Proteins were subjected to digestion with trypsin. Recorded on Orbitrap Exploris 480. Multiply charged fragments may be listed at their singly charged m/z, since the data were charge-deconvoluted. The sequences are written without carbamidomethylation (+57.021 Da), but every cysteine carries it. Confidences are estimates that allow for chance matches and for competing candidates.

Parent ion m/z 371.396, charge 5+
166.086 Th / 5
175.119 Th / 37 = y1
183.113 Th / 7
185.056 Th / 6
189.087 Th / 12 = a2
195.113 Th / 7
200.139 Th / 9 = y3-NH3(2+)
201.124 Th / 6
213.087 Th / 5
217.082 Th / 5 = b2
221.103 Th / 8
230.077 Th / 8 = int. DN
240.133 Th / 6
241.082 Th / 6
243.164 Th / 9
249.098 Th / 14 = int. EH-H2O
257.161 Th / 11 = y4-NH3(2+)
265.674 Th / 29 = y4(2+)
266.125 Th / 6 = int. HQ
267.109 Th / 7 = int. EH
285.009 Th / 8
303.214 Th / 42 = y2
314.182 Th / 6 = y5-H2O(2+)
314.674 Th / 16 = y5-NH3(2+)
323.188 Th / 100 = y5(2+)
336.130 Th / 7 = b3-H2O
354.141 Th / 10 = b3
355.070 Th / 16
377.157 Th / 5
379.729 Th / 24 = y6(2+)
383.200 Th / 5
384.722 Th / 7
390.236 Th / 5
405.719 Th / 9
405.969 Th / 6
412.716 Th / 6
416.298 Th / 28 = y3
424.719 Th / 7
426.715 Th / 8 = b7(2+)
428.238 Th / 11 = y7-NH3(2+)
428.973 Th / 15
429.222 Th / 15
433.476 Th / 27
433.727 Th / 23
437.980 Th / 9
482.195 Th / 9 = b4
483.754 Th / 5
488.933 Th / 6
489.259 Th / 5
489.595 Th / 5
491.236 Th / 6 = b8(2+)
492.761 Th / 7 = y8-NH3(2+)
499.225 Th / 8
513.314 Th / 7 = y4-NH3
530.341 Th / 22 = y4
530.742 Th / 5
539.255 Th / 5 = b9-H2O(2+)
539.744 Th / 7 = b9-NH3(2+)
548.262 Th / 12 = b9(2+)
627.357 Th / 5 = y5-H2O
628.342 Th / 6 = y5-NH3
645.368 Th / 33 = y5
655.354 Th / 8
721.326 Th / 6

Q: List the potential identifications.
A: SEHQKLEENIDNIKR
Match confidence: secure, 99%

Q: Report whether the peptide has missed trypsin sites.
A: Count: 2. Location: after K5 and K14.

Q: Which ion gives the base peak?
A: m/z 323.188 is labelled y5(2+), which refers to the last 5 residues (DNIKR), charge 2+.